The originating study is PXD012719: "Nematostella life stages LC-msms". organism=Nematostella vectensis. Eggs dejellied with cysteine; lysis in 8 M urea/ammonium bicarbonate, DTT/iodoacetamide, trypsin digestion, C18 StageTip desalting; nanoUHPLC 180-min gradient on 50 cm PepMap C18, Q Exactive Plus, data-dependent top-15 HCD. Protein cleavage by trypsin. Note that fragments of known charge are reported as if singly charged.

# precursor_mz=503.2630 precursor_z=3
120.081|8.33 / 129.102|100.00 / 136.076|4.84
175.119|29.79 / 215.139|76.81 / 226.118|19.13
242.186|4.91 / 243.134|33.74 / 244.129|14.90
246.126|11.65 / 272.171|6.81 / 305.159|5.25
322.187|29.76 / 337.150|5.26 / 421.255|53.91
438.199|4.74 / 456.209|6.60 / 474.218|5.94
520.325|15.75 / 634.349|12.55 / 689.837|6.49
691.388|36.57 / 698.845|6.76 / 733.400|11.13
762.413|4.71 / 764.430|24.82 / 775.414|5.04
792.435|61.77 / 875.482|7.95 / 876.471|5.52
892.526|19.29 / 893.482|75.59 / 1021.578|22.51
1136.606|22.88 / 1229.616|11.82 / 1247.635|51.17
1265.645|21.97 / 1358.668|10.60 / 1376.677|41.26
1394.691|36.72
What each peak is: 175.119 -> y1 +R, 322.187 -> y2 +F, 421.255 -> y3 +V, 520.325 -> y4 +V, 691.388 -> y6 +GN, 792.435 -> y7 +T, 893.482 -> y8 +T, 1021.578 -> y9 +K, 1136.606 -> y10 +D, 1265.645 -> y11 +E, 1394.691 -> y12 +E, 243.134 -> b2 +LE, 305.159 -> y2-17, 775.414 -> y7-17, 1247.635 -> y11-18, 1376.677 -> y12-18, 215.139 -> a2, 244.129 -> int DK, 474.218 -> int EDKT, 120.081 -> imm(F)
Peptide candidates: {"LEEDKTTGNVVFR": "very high"}
PTMs: none; Precursor mass error: -0.4 ppm; Intensity explained: 69%; Backbone bonds with an ion: 11 of 12; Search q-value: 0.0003; Protein match: Hypoxia up-regulated protein 1 (NEMVEDRAFT_v1g172038, A7SM46); Observed mass: 1506.767 Da; Order not shown by the fragments: G8-N9